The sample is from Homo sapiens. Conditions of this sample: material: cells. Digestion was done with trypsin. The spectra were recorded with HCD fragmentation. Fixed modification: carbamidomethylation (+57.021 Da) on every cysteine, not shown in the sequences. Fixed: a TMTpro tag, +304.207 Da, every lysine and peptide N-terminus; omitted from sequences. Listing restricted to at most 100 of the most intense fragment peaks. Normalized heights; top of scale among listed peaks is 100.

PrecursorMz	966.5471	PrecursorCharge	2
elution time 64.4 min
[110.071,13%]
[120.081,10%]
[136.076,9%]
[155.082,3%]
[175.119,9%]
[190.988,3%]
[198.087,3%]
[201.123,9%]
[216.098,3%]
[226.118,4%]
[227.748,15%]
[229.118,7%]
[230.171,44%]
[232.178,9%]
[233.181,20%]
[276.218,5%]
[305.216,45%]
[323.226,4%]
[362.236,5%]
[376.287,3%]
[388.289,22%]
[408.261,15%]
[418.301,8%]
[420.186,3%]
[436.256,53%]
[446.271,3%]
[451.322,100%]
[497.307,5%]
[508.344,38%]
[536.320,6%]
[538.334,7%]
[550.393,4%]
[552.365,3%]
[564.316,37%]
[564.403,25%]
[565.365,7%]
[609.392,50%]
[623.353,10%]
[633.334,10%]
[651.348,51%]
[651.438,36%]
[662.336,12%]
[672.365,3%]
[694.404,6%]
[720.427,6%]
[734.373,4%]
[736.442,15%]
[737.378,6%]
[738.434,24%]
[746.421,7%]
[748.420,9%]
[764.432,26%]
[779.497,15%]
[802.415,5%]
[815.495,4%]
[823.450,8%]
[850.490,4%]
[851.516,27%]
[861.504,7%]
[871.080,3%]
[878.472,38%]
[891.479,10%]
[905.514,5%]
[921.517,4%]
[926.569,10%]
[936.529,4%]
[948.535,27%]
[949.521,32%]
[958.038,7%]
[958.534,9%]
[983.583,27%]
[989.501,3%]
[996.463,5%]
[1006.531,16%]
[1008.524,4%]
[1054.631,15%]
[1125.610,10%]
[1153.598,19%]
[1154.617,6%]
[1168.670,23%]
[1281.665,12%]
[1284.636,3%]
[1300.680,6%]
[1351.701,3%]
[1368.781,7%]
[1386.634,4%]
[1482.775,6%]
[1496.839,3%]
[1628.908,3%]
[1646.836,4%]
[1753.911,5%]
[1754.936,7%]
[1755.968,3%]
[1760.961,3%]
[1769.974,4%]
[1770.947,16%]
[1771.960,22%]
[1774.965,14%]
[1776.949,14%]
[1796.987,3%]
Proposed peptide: MQSINAGFQSLK
Probability correct: 0.99
Modified residues: only the fixed ones | Calculated mass: 1931.0796 Da | Precursor mass error: +0.0 ppm | Cleavages seen: 11 of 11 | From protein: Transcription factor AP-4 (TFAP4, Q01664) | Residues: 61-72 | Species: Homo sapiens | Residues the ladder does not order: none
Fragment annotation:
  120.081 imm F
  198.087 internal QS-H2O
  201.123 internal SI
  216.098 internal QS
  305.216 cleaved tag
  408.261 a1
  420.186 internal GFQS
  436.256 b1
  451.322 y1
  536.320 a2
  564.316 b2
  564.403 y2
  623.353 a3
  633.334 b3-H2O
  651.348 b3
  651.438 y3
  736.442 a4
  746.421 b4-H2O
  764.432 b4
  779.497 y4
  878.472 b5
  921.517 a6
  926.569 y5
  949.521 b6
  958.038 prec-NH3^2
  958.534 prec-NH3^2 M+1
  983.583 y6
  989.501 b7-NH3
  1006.531 b7
  1054.631 y7
  1125.610 a8
  1153.598 b8
  1168.670 y8
  1281.665 b9
  1368.781 y10
  1496.839 y11